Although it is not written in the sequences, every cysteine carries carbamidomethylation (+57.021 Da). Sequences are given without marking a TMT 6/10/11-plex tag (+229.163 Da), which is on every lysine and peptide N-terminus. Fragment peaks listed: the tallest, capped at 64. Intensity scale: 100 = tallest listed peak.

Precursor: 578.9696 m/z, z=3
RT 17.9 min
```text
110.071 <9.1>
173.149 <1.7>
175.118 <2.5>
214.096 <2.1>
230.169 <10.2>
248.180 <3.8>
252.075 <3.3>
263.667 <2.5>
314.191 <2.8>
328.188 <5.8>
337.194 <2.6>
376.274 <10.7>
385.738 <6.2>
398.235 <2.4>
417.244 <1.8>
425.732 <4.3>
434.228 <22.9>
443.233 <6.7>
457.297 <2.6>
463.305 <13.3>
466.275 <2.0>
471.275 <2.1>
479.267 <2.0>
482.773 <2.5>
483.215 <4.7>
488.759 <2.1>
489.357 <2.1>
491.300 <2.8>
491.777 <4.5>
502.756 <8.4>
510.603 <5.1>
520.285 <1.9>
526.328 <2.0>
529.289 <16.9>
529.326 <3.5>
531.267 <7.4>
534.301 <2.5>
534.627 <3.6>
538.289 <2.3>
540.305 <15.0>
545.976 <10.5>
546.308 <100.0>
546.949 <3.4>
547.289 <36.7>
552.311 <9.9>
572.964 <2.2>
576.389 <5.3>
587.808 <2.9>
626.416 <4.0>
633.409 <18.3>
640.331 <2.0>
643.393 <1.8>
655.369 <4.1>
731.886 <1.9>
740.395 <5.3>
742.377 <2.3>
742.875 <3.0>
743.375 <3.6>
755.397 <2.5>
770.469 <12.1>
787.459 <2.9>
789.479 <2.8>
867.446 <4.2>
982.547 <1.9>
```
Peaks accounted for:
- y1 +K, 376.274
- y2 +S, 463.305
- y3 +L, 576.389
- y4 +G, 633.409
- y5 +H, 770.469
- y5²⁺, 385.738
- y7 +PD, 982.547
- y7²⁺, 491.777
- b6²⁺, 483.215
- y7-H2O²⁺, 482.773
- y8-H2O²⁺, 547.289
- b3-H3PO4, 526.328
- b3-H3PO4²⁺, 263.667
- b4-H3PO4, 655.369
- b4-H3PO4²⁺, 328.188
- b6-H3PO4, 867.446
- b6-H3PO4²⁺, 434.228
- b7-H3PO4²⁺, 502.756
- b8-H3PO4²⁺, 531.267
- b9-H3PO4²⁺, 587.808
- parent-H3PO4³⁺, 546.308
- parent-H2O³⁺, 572.964
- imm. H, 110.071
- tag ion, 230.169
Match: RAS[Phospho]EPDHGLSK
Estimated probability: 99%
Also possible: nothing close
Chemical formula: C65[13C]8H122N19[15N]2O25P; Theoretical neutral mass: 1733.8867 Da; Cleavages seen: 6 of 10; Precursor neutral mass: 1733.887 Da; Order not fixed by the main ion series: R1-E4, P5-D6

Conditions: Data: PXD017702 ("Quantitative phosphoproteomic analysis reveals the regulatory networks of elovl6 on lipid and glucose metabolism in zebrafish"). The sample was prepared from Danio rerio. Sample details: material: liver; extract: IMAC phosphopeptide enrichment; tmt mix: wild type and elovl6 knockout livers. Peptides were generated by digestion with trypsin. Data were collected with HCD fragmentation on Q Exactive Plus.